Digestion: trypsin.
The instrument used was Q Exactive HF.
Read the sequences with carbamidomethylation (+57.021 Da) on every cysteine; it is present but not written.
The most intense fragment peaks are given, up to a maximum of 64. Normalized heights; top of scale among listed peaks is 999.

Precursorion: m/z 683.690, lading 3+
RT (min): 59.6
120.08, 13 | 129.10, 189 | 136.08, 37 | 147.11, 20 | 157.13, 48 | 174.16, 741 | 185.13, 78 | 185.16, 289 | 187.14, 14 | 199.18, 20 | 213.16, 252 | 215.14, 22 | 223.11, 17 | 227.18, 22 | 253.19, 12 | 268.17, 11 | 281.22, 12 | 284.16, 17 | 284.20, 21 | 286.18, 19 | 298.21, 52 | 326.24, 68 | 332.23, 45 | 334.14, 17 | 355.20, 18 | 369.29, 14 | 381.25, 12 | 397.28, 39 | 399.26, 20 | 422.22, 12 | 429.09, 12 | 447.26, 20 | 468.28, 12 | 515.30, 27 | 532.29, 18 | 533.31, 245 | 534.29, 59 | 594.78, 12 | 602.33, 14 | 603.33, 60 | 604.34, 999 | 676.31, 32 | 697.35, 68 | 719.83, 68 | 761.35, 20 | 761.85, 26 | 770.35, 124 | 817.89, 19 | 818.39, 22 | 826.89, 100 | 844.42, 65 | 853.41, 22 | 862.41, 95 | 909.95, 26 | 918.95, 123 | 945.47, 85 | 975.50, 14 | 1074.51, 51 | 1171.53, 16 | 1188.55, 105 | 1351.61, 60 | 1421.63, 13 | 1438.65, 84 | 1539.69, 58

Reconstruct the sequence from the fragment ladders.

Since the precursor at m/z 683.690 has charge 3+, its neutral mass is 2048.048 Da.

y fragments, read from the C-terminus, starting with one water and one proton (19.018):
y1 147.11: +128.09 = K
y3 332.23: +185.12 = tentatively G + K, order unknown
y4 447.26: +115.03 = D
y5 534.29: +87.03 = S
y6 697.35: +163.06 = Y
y7 844.42: +147.07 = F
y8 945.47: +101.05 = T
y9 1074.51: +129.04 = E
y10 1188.55: +114.04 = N
y11 1351.61: +163.06 = Y
y12 1438.65: +87.04 = S
y13 1539.69: +101.04 = T
Whole peptide (MH+) minus the last y ion: 509.37 = an unread stretch

The b series goes from the N-terminus, and its starting value is a proton (1.007):
b2 213.16: +212.15 = tentatively L/I + V, order unknown
b3 326.24: +113.08 = L/I
b4 397.28: +71.04 = A

The complement of y 1539.69 lies 113.09 from b 397.28: L/I

Together the steps give {212.15}LALTSYNETFYSD{185.12}K, with each open stretch written as its mass. L is written for L/I.

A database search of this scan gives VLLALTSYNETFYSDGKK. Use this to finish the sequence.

The gap of 212.15 is VL, calculated 212.152.
The gap of 185.12 is GK, calculated 185.116.
Whole peptide: calculated 2048.047 Da, measured 2048.048.

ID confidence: confident
Peak annotations: Imm-F = 120.08 | y1-H2O = 129.10 | Imm-Y = 136.08 | y1 = 147.11 | internal LA-CO = 157.13 | internal LA = 185.13 | a2 = 185.16 | internal LT-CO = 187.14 | internal LL-CO = 199.18 | b2 = 213.16 | internal LT = 215.14 | internal LL = 227.18 | internal ALT-H2O = 268.17 | internal ALT = 286.18 | internal LLA = 298.21 | b3 = 326.24 | y3 = 332.23 | a4 = 369.29 | b4 = 397.28 | internal LALT = 399.26 | y4 = 447.26 | y5 = 534.29 | y10++ = 594.78 | y11++ = 676.31 | y6 = 697.35 | y12++ = 719.83 | y13-H2O++ = 761.35 | y13-H2O++ isotope = 761.85 | y13++ = 770.35 | y14-H2O++ = 817.89 | y14-H2O++ isotope = 818.39 | y14++ = 826.89 | y7 = 844.42 | y15-H2O++ = 853.41 | y15++ = 862.41 | y16-H2O++ = 909.95 | y16++ = 918.95 | y8 = 945.47 | y17++ = 975.50 | y9 = 1074.51 | y10-NH3 = 1171.53 | y10 = 1188.55 | y11 = 1351.61 | y12-NH3 = 1421.63 | y12 = 1438.65 | y13 = 1539.69